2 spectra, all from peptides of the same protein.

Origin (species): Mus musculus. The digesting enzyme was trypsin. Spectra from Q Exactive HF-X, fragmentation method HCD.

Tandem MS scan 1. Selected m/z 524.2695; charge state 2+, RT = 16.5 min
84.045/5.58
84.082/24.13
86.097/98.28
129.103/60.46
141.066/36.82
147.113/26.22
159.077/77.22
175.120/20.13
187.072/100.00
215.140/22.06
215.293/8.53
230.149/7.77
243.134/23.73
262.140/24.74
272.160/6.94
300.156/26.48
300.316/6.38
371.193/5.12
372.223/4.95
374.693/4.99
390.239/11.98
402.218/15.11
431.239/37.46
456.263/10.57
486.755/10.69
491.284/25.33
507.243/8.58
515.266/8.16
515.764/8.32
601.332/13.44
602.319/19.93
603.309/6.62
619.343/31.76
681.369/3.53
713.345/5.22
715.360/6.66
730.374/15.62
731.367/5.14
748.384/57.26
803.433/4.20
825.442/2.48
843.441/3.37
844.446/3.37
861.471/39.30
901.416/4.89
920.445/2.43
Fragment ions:
ion	m/z
immonium E-H2O	84.05
immonium K-NH3	84.08
immonium L/I	86.10
y1-H2O+	129.10
y1+	147.11
a2+	159.08
b2+	187.07
int(EL-CO)	215.14
int(TK)	230.15
int(EL)	243.13
y2+	262.14
a3+	272.16
b3+	300.16
int(LEQ)	371.19
y3-H2O+	372.22
y6++	374.69
y3+	390.24
y7++	431.24
y8-H2O++	486.76
y4+	491.28
prec-H2O++	515.27
prec-H2O++ iso1	515.76
y5-H2O+	601.33
y5-NH3+	602.32
y5+	619.34
y6-H2O+	730.37
y6+	748.38
y7-NH3+	844.45
y7+	861.47
Suggested sequence: GELEQTKDK
Estimated confidence: very strong, 99%

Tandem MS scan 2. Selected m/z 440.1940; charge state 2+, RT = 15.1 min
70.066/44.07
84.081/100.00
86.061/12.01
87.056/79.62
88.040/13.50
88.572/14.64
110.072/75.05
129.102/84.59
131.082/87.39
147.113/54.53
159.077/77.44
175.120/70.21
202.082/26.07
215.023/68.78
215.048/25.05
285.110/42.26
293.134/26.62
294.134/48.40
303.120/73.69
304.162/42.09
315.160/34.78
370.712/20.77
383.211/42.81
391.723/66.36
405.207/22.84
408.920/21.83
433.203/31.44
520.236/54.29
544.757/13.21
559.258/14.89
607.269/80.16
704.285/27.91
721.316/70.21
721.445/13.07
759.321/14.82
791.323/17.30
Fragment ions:
ion	m/z
immonium N	87.06
a2+	131.08
b2+	159.08
y1+	175.12
y2+	304.16
y3+	433.20
y4+	520.24
y5+	607.27
y6-NH3+	704.29
y6+	721.32
y7-NH3+	791.32
Suggested sequence: ASNSSEER
Estimated confidence: very strong, 99%

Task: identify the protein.
Pre-mRNA-splicing regulator WTAP (Wtap, Q9ER69).

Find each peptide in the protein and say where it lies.
GELEQTKDK (126-134), ASNSSEER (313-320).

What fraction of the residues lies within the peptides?
Coverage: 17 of 396 residues, 4%.